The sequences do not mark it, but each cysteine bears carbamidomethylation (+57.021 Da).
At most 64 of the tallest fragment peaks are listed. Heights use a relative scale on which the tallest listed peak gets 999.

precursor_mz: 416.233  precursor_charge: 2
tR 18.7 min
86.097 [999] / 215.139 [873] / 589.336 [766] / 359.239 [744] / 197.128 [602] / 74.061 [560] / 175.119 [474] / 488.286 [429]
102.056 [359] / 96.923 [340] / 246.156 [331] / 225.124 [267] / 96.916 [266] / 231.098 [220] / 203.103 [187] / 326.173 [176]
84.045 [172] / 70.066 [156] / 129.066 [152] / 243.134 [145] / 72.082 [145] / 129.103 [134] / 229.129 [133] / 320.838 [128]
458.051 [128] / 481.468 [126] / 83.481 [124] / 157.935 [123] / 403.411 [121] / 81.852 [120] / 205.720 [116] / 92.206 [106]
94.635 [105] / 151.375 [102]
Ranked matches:
1) ELTELAR, probability 85%
Modifications: none
Elemental formula: C35H62N10O13
Measured neutral mass: 830.451 Da
Order not fixed by the main ion series: E1-L2
Labelled peaks: L/I immonium = 86.10; a2 = 215.14; y5 = 589.34; y3 = 359.24; T immonium = 74.06; y1 = 175.12; y4 = 488.29; a1 = 102.06; y2 = 246.16; b2-H2O = 225.12; TE internal = 231.10; TE-CO internal = 203.10; b3-H2O = 326.17; E-H2O immonium = 84.05; b2 = 243.13; y2-NH3 = 229.13

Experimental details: The biological source of the sample is Homo sapiens. Conditions of this sample: strain: HEK293; material: cultured cells; genotype: expressing wild-type SELENON (FLAG-tagged); treatment: sodium selenite; dose: 1 µM; extract: FLAG immunoprecipitation, gel-separated. The protein sample was treated with trypsin for digestion. Spectra from Q Exactive, fragmentation method HCD.